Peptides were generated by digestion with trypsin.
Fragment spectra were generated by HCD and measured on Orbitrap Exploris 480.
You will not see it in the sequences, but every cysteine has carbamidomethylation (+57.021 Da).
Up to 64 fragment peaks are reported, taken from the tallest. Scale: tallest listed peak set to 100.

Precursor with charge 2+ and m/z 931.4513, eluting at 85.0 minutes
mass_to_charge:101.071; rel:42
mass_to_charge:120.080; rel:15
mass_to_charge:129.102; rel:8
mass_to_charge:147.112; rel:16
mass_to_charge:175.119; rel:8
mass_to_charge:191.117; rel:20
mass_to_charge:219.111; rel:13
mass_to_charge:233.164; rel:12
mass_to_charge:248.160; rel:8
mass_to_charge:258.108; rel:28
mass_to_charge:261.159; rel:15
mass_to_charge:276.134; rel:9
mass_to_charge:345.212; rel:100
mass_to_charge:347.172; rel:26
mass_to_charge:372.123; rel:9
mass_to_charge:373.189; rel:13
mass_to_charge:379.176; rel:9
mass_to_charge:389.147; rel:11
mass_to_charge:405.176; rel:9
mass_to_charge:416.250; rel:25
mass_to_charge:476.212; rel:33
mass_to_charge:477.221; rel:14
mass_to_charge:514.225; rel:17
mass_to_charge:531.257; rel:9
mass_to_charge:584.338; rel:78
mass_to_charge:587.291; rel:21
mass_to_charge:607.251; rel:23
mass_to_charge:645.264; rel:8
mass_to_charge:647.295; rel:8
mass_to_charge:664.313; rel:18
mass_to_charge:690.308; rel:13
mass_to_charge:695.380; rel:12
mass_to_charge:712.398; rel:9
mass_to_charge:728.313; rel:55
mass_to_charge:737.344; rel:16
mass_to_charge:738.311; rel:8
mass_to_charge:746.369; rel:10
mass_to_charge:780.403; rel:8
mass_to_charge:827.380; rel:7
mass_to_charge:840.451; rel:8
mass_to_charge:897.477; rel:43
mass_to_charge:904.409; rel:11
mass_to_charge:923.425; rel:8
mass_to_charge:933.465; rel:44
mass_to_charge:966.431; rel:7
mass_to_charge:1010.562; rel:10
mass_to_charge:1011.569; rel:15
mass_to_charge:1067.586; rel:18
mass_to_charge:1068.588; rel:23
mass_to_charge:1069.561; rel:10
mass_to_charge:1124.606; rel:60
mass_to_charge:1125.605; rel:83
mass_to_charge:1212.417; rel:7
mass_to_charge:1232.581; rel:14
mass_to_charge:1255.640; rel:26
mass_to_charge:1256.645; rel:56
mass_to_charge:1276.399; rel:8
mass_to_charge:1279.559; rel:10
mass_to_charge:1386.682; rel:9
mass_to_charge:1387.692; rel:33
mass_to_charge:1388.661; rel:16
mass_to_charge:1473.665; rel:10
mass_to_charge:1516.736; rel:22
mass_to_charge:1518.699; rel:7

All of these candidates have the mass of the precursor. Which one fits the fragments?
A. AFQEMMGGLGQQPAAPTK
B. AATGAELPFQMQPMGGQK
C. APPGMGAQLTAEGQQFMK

A.

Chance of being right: 0.99
Ion assignments: 101.071 (imm Q), 120.080 (imm F), 129.102 (y1-H2O), 147.112 (y1), 191.117 (a2), 219.111 (b2), 248.160 (y2), 258.108 (int QE), 276.134 (int FQ), 345.212 (y3), 347.172 (b3), 389.147 (int QEM), 405.176 (int FQE), 416.250 (y4), 476.212 (b4), 584.338 (y6), 607.251 (b5), 712.398 (y7), 840.451 (y8), 897.477 (y9), 1010.562 (y10), 1067.586 (y11), 1068.588 (y11 M+1), 1124.606 (y12), 1255.640 (y13), 1386.682 (y14)